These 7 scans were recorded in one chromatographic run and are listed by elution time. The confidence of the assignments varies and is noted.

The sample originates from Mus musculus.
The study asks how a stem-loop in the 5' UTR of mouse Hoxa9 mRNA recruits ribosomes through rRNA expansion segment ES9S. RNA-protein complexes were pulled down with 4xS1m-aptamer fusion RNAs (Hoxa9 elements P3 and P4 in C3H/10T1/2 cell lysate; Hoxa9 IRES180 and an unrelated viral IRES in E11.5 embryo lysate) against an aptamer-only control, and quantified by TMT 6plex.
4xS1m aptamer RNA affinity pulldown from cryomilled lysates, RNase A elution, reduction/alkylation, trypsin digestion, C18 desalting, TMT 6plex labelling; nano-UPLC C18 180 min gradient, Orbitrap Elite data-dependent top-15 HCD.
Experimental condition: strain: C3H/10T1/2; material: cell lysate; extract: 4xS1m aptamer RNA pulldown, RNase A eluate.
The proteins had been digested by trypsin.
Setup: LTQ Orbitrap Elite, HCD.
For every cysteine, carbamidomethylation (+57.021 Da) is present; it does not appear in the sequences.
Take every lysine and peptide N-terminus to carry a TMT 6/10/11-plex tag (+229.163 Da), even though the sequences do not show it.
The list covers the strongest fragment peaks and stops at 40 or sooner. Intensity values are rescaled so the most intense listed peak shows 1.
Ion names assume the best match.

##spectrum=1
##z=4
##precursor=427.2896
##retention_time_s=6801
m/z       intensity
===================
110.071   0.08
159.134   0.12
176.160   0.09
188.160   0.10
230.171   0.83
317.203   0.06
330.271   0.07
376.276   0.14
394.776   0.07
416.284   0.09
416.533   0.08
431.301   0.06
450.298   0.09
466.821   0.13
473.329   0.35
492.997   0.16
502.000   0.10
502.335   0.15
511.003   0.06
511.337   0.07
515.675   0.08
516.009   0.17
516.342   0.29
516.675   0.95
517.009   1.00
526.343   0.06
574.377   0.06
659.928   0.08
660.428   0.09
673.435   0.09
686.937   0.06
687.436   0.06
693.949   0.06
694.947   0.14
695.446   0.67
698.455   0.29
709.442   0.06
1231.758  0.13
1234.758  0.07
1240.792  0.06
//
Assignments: 376.276 y1, 473.329 y2, 574.377 y3, 317.203 b1, 230.171 cleaved tag
Sequence: STKKTPK
Chance of being right: 0.90
Calculated monoisotopic mass: 1705.1273 Da
Source protein: Histone H1.4 (H1-4, P43274)

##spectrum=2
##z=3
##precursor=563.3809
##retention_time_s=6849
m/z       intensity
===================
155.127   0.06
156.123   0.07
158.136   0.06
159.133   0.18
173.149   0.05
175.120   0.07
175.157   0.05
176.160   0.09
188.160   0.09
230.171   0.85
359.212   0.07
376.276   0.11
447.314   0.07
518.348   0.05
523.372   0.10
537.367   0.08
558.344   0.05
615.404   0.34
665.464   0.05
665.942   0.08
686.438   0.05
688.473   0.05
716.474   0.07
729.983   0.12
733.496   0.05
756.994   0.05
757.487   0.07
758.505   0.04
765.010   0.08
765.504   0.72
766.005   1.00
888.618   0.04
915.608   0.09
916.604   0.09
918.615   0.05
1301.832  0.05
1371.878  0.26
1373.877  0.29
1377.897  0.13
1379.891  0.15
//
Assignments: 376.276 y1, 447.314 y2, 518.348 y3, 615.404 y4, 665.464 y6^2+, 359.212 b1, 716.474 b2, 537.367 b3^2+, 688.473 a2, 230.171 cleaved tag
Sequence: EKKPAAK
Chance of being right: 0.90
Calculated monoisotopic mass: 1687.1168 Da
Source protein: Large ribosomal subunit protein eL6 (Rpl6, P47911)

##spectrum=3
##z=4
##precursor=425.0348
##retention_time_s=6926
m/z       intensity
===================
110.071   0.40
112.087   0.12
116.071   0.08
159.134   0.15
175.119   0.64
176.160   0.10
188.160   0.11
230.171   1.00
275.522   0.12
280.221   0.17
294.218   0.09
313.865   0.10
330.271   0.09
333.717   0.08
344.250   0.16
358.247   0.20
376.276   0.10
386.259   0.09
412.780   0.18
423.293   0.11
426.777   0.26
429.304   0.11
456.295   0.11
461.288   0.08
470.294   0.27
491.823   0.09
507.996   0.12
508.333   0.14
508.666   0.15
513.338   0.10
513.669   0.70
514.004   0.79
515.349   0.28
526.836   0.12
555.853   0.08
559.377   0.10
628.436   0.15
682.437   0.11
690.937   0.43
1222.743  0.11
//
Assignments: 175.119 y1, 423.293 y5^2+, 491.823 y6^2+, 555.853 y7^2+, 294.218 b1^2+, 358.247 b2^2+, 426.777 b3^2+, 470.294 b4^2+, 313.865 b4^3+, 526.836 b5^2+, 515.349 y2-NH3, 628.436 y3-NH3, 461.288 b4-H2O^2+, 110.071 Imm-H, 112.087 Imm-R-NH3, 230.171 cleaved tag
Sequence: KQHSLLKR
Chance of being right: 0.99
Calculated monoisotopic mass: 1696.1080 Da
Source protein: Small ribosomal subunit protein uS19 (Rps15, P62843)

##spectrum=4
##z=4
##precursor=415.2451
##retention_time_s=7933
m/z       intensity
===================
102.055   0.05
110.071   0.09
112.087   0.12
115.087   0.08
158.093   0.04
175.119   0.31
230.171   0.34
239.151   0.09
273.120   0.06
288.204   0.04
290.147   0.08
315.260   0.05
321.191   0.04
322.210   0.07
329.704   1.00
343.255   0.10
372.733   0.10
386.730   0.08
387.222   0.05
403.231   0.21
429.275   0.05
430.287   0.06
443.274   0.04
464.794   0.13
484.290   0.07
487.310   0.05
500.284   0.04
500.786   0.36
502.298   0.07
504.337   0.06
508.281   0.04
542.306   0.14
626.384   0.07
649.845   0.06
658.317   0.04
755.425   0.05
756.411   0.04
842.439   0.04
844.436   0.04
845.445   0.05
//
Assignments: 175.119 y1, 290.147 y2, 403.231 y3, 329.704 y5^2+, 387.222 y6^2+, 508.281 y8^2+, 343.255 b1, 430.287 b2, 487.310 b3, 322.210 b4^2+, 386.730 b5^2+, 443.274 b6^2+, 500.786 b7^2+, 158.093 y1-NH3, 273.120 y2-NH3, 542.306 y4-NH3, 321.191 y5-NH3^2+, 649.845 y11-NH3^2+, 626.384 b4-NH3, 755.425 b5-NH3, 315.260 a1, 484.290 int(IDVR), 102.055 Imm-E, 112.087 Imm-R-NH3, 230.171 cleaved tag
Sequence: LSGREIDVRIDR
Chance of being right: 0.50
Other contenders: ISGREIDVRLDR (0.50)
These differ only by I and L, which have the same mass.

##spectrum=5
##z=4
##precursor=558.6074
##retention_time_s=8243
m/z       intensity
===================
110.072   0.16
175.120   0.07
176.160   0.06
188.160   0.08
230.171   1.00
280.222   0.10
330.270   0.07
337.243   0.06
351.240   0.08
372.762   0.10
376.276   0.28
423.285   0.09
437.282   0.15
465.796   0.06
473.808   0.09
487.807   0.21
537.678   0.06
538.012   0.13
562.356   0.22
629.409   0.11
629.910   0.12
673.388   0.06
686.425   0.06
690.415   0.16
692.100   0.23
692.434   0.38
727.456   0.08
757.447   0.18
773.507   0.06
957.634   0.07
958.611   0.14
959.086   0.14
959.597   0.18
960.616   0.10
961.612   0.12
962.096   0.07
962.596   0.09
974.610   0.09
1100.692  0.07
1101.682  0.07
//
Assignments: 376.276 y1, 562.356 y2, 690.415 y3, 629.409 y6^2+, 351.240 b2^2+, 437.282 b4^2+, 974.610 b5, 487.807 b5^2+, 673.388 y3-NH3, 230.171 cleaved tag, 629.910 y6^2+ isotope
Sequence: KNATTPLKQWK
Chance of being right: 0.99
Calculated monoisotopic mass: 2230.3973 Da

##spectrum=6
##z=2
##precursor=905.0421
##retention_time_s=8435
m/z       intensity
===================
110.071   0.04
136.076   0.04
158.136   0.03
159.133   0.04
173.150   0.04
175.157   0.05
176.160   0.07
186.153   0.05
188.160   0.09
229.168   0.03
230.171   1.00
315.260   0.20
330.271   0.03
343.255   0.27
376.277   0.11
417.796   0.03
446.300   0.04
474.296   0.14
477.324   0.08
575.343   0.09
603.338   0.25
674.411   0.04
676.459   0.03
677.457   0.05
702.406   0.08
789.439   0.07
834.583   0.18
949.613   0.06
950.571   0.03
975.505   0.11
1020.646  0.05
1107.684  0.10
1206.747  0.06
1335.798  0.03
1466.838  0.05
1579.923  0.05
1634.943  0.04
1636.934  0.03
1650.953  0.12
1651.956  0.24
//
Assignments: 376.277 y1, 477.324 y2, 834.583 y3, 949.613 y4, 1020.646 y5, 1107.684 y6, 1206.747 y7, 1335.798 y8, 1466.838 y9, 343.255 b1, 474.296 b2, 603.338 b3, 702.406 b4, 789.439 b5, 975.505 b7, 315.260 a1, 446.300 a2, 575.343 a3, 674.411 a4, 230.171 cleaved tag
Sequence: LMEVSADKTK
Chance of being right: 0.99
Calculated monoisotopic mass: 1808.0686 Da
Source protein: Lupus La protein homolog (Ssb, P32067)

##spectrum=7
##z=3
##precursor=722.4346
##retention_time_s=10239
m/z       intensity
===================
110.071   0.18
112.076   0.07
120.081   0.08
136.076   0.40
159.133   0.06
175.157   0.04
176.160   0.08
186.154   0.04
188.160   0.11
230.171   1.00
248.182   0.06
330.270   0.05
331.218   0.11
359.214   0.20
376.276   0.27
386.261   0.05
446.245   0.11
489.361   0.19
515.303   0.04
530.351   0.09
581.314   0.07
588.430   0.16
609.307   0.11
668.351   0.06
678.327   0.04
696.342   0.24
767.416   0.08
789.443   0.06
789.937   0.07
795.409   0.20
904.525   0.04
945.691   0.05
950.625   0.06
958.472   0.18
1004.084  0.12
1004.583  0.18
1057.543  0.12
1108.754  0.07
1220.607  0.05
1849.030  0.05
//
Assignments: 376.276 y1, 489.361 y2, 588.430 y3, 945.691 y4, 1108.754 y5, 359.214 b1, 446.245 b2, 609.307 b3, 696.342 b4, 795.409 b5, 958.472 b6, 1057.543 b7, 1220.607 b8, 789.443 b9^2+, 678.327 b4-H2O, 331.218 a1, 581.314 a3, 668.351 a4, 767.416 a5, 136.076 Imm-Y, 230.171 cleaved tag, 789.937 b9^2+ isotope
Sequence: ESYSVYVYKVLK
Chance of being right: 0.99
Calculated monoisotopic mass: 2164.2752 Da